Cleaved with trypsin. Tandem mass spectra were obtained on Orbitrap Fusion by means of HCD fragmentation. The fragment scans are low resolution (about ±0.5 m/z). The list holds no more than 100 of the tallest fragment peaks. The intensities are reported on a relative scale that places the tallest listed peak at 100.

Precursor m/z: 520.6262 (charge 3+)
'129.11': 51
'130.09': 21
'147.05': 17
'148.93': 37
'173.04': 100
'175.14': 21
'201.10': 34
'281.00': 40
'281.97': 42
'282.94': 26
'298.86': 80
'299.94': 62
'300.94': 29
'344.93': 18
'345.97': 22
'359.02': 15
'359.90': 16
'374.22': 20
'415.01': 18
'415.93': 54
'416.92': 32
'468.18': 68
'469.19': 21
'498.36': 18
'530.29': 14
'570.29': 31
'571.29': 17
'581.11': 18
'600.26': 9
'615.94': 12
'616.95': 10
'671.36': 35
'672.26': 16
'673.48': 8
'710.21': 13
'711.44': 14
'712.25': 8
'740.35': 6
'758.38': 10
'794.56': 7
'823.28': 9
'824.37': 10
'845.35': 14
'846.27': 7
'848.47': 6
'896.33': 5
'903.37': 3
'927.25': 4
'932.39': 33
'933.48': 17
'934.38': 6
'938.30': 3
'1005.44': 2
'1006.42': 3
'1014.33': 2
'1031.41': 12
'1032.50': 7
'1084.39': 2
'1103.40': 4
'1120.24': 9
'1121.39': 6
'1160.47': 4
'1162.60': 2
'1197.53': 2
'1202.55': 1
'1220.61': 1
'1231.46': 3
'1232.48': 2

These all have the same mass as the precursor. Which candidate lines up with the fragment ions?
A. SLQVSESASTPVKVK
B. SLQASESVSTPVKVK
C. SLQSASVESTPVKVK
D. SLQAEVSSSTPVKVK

SLQAEVSSSTPVKVK, candidate D.

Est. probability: 0.99
Fragment matches:
129.11: y1-H2O
147.05: y1
173.04: a2
201.10: b2
374.22: y3
570.29: y5
581.11: y11++
600.26: a6
671.36: y6
672.26: y6 isotope
740.35: y7-H2O
758.38: y7
845.35: y8
846.27: y8 isotope
932.39: y9
933.48: y9 isotope
1031.41: y10
1032.50: y10 isotope
1160.47: y11